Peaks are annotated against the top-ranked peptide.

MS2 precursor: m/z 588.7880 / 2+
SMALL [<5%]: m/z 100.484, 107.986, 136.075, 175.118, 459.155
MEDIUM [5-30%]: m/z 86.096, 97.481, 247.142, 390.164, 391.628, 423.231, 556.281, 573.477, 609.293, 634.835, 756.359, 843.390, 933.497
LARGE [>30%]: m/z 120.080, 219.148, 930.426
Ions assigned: 175.118 y1, 423.231 y3, 609.293 y5, 756.359 y6, 843.390 y7, 930.426 y8, 247.142 b2, 219.148 a2, 120.080 immonium F
Proposed sequence: FVSSFADFTR
Reliability: confident, 99%
Chemical formula: C55H77N13O16
Calculated mass: 1175.5611 Da
Precursor mass error: +0.3 ppm
Backbone bonds with an ion: 6 of 9
Precursor neutral mass: 1175.561 Da
Stretches of unproven order: F1-V2, A6-D7, F8-T9

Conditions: Sample from Paramecium tetraurelia. Digestion: trypsin. Spectra from timsTOF Pro 2.